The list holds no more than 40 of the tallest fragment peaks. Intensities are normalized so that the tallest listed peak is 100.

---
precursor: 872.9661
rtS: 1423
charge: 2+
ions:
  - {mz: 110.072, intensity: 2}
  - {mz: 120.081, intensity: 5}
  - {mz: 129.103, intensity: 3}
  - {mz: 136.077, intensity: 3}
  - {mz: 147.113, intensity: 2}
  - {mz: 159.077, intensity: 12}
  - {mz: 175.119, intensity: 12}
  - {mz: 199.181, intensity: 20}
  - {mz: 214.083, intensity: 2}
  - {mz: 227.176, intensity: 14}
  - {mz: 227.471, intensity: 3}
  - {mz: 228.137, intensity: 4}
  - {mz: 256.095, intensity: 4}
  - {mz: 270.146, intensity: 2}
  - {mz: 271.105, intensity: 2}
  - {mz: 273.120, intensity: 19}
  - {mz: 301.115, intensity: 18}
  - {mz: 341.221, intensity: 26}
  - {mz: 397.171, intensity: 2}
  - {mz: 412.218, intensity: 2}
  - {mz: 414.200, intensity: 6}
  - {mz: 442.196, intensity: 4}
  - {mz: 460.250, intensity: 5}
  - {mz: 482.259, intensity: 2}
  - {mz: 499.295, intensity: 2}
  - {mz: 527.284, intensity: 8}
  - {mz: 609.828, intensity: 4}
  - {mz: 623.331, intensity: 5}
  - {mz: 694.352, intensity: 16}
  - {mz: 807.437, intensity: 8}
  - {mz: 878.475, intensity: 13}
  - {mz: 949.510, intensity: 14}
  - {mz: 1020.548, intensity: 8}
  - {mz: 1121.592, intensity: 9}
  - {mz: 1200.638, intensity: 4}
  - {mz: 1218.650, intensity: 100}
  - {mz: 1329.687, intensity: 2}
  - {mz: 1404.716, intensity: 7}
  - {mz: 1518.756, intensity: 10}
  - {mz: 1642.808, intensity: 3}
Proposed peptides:
- IINE[Carbamidomethyl]PTAAAIAYGLDR, very likely, 90%
Mods: carbamidomethylation on E4 | Formula: C77H125N21O25 | Calculated mass: 1743.9155 Da | Precursor mass error: +1.2 ppm | Cleavages seen: 11 of 15 | Neutral mass: 1743.918 Da | Residues the ladder does not order: A11-Y12, G13-D15
Peak labels:
- 1218.65: y12
- 341.22: b3
- 199.18: a2
- 273.12: y2-17
- 301.12: int(NE[Carbamidomethyl])
- 694.35: y6
- 949.51: y9
- 227.18: b2
- 878.48: y8
- 175.12: y1
- 1518.76: y14
- 1121.59: y11
- 807.44: y7
- 1020.55: y10
- 527.28: b4
- 1404.72: y13
- 414.20: int(INE[Carbamidomethyl])
- 460.25: y4
- 228.14: int(IN)
- 609.83: y12^2
- 1200.64: y12-18
- 136.08: imm(Y)
- 412.22: int(PTAAA)
- 270.15: int(PTA)

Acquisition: The sample comes from Homo sapiens. Proteolysis: trypsin. Fragmentation was carried out by HCD, with Q Exactive HF as the instrument.